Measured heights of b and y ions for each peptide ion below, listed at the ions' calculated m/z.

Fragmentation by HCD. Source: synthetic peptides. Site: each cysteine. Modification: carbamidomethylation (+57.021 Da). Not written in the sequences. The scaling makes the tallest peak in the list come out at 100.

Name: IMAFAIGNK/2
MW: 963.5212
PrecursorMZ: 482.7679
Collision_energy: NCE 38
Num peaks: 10
147.11 55 y1
245.13 54 b2
261.16 41 y2
316.17 12 b3
318.18 100 y3
431.26 53 y4
502.30 51 y5
649.37 25 y6
720.40 46 y7
851.44 15 y8

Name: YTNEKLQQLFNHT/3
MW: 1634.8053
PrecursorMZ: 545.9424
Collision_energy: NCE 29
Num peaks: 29
120.07 3 y1
129.07 2 y2++
257.12 29 y2
259.62 2 y4++
265.12 52 b2
316.16 2 y5++
371.17 21 y3
375.20 1 b6++
379.16 2 b3
380.19 1 y6++
439.22 4 b7++
444.22 1 y7++
503.25 5 b8++
508.20 4 b4
518.24 38 y4
559.80 2 b9++
564.81 20 y9++
629.33 17 y10++
631.32 27 y5
633.33 1 b10++
686.35 100 y11++
736.88 71 y12++
749.38 4 b6
759.38 14 y6
877.44 4 b7
887.44 10 y7
1000.52 15 y8
1005.50 3 b8
1128.62 3 y9

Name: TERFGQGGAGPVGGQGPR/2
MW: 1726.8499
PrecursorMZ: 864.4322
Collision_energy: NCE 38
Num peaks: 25
175.12 20 y1
231.10 40 b2
272.17 20 y2
329.19 30 y3
387.20 40 b3
514.27 20 y5
571.29 50 y6
719.35 10 b6
749.39 80 y16++
767.42 30 y8
824.44 70 y9
833.39 20 b8
895.47 30 y10
904.43 20 b9
952.50 40 y11
961.45 40 b10
1009.52 100 y12
1137.58 20 y13
1157.57 20 b12
1194.60 70 y14
1214.59 20 b13
1271.61 20 b14
1341.67 50 y15
1399.67 10 b15
1456.69 10 b16

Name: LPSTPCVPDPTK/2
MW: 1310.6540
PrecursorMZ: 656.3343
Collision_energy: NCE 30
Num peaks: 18
147.11 10 y1
211.14 18 b2
248.16 5 y2
298.18 8 b3
345.21 72 y3
399.22 15 b4
457.23 26 y8++
460.24 3 y4
507.75 9 y9++
557.29 41 y5
599.79 70 y11++
755.38 8 b7
816.39 8 y7
913.44 100 y8
967.46 24 b9
1014.49 16 y9
1101.52 41 y10
1198.58 8 y11

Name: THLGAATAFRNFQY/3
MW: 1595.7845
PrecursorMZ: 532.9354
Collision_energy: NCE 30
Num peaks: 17
182.08 88 y1
239.11 100 b2
310.14 4 y2
326.67 7 b7++
352.20 57 b3
362.19 2 b8++
409.22 11 b4
480.26 31 b5
513.78 7 b10++
551.29 42 b6
570.80 37 b11++
644.33 36 b12++
652.34 18 b7
708.36 31 b13++
723.38 10 b8
727.35 6 y5
874.42 17 y6

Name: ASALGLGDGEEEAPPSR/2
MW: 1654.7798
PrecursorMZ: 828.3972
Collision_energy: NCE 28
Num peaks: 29
159.08 2 b2
175.12 2 y1
230.11 12 b3
343.20 8 b4
359.20 8 y3
400.22 17 b5
456.26 100 y4
513.30 11 b6
527.29 19 y5
570.32 3 b7
572.25 2 y11++
628.79 4 y12++
656.34 9 y6
657.30 7 y13++
685.35 4 b8
713.84 12 y14++
749.36 4 y15++
785.38 13 y7
871.42 3 b10
914.42 6 y8
971.44 29 y9
1000.46 2 b11
1086.47 19 y10
1129.50 4 b12
1143.49 82 y11
1200.54 10 b13
1256.58 16 y12
1313.60 47 y13
1426.68 4 y14

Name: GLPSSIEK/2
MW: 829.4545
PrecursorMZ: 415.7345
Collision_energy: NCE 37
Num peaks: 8
147.11 44 y1
171.11 21 b2
276.16 51 y2
330.68 37 y6++
389.24 17 y3
476.27 35 y4
563.30 100 y5
660.36 47 y6

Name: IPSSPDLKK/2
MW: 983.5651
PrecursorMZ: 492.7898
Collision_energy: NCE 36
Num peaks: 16
147.11 23 y1
211.14 11 b2
275.21 21 y2
298.18 4 b3
300.69 4 y5++
344.21 2 y6++
385.21 6 b4
387.72 2 y7++
388.29 32 y3
436.25 89 y8++
503.32 5 y4
597.29 13 b6
600.37 45 y5
687.40 43 y6
774.44 100 y7
871.49 52 y8